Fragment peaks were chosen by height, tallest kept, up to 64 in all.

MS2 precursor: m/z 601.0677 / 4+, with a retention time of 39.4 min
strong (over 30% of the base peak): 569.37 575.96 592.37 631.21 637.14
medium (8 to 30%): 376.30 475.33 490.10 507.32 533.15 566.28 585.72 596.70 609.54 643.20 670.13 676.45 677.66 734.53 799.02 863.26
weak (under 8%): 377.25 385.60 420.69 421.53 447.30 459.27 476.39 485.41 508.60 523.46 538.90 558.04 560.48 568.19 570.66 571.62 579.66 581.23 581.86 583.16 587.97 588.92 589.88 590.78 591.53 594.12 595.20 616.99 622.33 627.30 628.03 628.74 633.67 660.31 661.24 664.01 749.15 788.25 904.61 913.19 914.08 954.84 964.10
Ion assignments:
mz,ion
376.30,y1
377.25,y1 isotope
475.33,y2
476.39,y2 isotope
490.10,b10+++
533.15,b11+++
569.37,b3
575.96,b12+++
596.70,precursor-H2O++++
609.54,b13+++
627.30,b8++
643.20,b14+++ or y9++
734.53,b10++
799.02,b11++
863.26,b12++
Peptide: [TMT6plex]-HTTERDFHVDEQTTVK[TMT6plex]
Chance of being right: 99%
Not ruled out: none close
Mods: a TMT 6/10/11-plex tag on the N-terminus and a TMT 6/10/11-plex tag on K16
Elemental formula: C98[13C]8H167N27[15N]2O34
Error: -0.9 ppm
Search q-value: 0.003
Taxon: Bos taurus
Order not shown by the fragments: H1-T3, E4-H8, V9-D10

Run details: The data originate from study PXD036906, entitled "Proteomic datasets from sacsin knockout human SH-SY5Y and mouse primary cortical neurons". The sample derives from Mus musculus. The digestion used trypsin. Precursors were fragmented using CID. The fragment scans are low resolution (about ±0.5 m/z).